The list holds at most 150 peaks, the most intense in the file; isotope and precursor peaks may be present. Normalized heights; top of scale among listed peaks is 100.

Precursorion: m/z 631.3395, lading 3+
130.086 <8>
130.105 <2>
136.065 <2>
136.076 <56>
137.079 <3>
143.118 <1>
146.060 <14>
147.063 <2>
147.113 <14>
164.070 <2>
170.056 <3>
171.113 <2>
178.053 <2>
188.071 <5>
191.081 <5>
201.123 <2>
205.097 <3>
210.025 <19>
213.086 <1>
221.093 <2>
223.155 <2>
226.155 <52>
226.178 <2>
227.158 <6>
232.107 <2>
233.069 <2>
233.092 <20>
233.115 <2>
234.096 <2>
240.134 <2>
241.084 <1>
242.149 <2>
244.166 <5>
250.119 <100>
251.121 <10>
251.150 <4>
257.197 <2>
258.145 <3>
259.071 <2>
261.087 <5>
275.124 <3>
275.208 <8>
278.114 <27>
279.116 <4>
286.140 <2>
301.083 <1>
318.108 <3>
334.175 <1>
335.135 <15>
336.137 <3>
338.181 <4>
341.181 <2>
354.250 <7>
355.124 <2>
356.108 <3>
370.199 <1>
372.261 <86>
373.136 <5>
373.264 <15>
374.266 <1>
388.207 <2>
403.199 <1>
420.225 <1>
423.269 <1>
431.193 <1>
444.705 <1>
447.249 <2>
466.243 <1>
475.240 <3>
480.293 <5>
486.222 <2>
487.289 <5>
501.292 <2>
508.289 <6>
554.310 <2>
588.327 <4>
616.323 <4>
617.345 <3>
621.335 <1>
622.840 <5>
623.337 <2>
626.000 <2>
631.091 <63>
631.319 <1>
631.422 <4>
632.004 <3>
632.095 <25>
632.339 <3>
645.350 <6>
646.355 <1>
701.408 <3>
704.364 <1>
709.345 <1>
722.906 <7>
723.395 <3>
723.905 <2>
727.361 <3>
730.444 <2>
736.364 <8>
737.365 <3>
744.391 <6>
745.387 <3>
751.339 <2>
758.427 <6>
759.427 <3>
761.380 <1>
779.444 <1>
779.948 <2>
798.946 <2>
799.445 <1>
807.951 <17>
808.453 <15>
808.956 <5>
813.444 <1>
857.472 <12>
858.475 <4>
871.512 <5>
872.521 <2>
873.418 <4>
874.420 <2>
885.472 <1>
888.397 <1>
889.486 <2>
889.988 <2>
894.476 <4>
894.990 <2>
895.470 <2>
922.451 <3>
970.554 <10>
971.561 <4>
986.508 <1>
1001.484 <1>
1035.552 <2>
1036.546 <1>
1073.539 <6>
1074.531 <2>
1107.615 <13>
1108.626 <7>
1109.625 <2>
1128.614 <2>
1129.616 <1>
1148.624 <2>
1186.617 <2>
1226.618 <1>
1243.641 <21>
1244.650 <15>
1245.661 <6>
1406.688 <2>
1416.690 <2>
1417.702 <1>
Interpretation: NYGLSLHHIIQEDPKK
Probability correct: 99%
Mods: none
Chemical formula: C85H134N24O25
Theoretical neutral mass: 1890.9952 Da
Precursor mass error: +0.8 ppm
Explained intensity: 62%
Observed mass: 1890.997 Da
Order not fixed by the main ion series: S5-L6, Q11-E12
Annotation:
y_1-NH3	130.086
immonium Y	136.076
immonium Y iso1	137.079
int(GL-CO)	143.118
y_1	147.113
int(GL)	171.113
int(LS)	201.123
int(DP)	213.086
int(YG)	221.093
int(LH-CO)	223.155
int(PK)	226.155
int(PK) iso1	227.158
int(GLS-H2O)	240.134
int(IQ)	242.149
a_2	250.119
a_2 iso1	251.121
int(LH)	251.150
y_2-H2O	257.197
int(GLS)	258.145
b_2-NH3	261.087
int(HH)	275.124
y_2	275.208
b_2	278.114
b_2 iso1	279.116
b_3-NH3	318.108
int(YGL)	334.175
b_3	335.135
b_3 iso1	336.137
int(SLH)	338.181
int(DPK)	341.181
y_3-H2O	354.250
int(QED-H2O)	355.124
y_3	372.261
int(QED)	373.136
y_3 iso1	373.264
y_3 iso2	374.266
int(LHH)	388.207
b_4-NH3	431.193
int(SLHH)	475.240
int(IQED)	486.222
y_4	487.289
int(LHHI)	501.292
y_9^2	554.310
y_10^2	622.840
y_10^2 iso1	623.337
y_12^2	722.906
y_6-NH3	727.361
y_6	744.391
y_13^2	779.444
y_13^2 iso1	779.948
y_14-H2O^2	798.946
y_14-H2O^2 iso1	799.445
y_14^2	807.951
y_14^2 iso1	808.453
y_14^2 iso2	808.956
y_7	857.472
y_7 iso1	858.475
y_15^2	889.486
y_15^2 iso1	889.988
b_8	922.451
y_8	970.554
y_8 iso1	971.561
y_9	1107.615
y_9 iso1	1108.626
y_9 iso2	1109.625
b_10	1148.624

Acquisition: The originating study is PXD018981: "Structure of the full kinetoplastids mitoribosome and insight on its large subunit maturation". Organisms in this study: Leishmania tarentolae and Trypanosoma cruzi cruzi. Cryo-EM study of mitoribosomes purified from the kinetoplastid parasites Leishmania tarentolae and Trypanosoma cruzi. Proteomics of the purified mitoribosome samples identifies their protein composition. The two species are analysed separately, without a treatment comparison. The proteins were cleaved with trypsin. Instrument: Q Exactive (fragmentation by HCD).